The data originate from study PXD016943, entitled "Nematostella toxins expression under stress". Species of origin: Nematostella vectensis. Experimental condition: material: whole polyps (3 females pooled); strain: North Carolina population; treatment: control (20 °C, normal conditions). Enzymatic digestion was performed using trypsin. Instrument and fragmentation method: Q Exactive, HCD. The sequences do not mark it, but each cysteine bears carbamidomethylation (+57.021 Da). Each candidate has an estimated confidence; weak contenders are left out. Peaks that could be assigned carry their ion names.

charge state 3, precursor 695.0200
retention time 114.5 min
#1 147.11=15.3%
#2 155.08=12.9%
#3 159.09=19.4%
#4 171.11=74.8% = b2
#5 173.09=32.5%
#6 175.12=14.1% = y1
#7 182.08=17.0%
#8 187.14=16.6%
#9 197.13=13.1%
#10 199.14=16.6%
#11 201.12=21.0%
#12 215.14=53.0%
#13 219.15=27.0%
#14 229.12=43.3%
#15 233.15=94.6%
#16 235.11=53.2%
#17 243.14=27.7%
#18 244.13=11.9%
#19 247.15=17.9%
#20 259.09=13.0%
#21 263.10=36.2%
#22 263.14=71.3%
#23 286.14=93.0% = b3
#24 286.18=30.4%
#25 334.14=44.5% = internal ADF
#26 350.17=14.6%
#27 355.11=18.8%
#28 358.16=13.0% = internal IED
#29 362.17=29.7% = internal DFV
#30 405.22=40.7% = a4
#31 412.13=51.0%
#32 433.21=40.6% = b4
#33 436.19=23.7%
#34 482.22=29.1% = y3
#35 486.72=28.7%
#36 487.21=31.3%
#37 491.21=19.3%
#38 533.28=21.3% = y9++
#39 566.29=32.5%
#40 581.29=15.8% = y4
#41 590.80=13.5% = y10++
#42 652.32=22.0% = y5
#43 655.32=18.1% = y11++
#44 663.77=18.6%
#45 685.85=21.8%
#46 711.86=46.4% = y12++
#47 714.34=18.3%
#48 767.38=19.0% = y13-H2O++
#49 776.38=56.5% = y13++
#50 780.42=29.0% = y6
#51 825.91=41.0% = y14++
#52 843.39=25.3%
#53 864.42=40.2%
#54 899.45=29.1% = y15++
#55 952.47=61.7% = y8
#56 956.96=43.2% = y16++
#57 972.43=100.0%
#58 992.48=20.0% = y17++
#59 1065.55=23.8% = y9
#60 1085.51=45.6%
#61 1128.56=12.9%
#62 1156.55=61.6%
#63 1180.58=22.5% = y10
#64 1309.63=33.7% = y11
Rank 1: VADFVEIEDIGDKAVFCR (90%)
Theoretical neutral mass: 2082.0092 Da | Precursor error: +13.9 ppm | Matched intensity: 43% | Cleavages seen: 15 of 17 | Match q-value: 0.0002 | Residues whose order the peaks leave open: G11-D12, F16-C17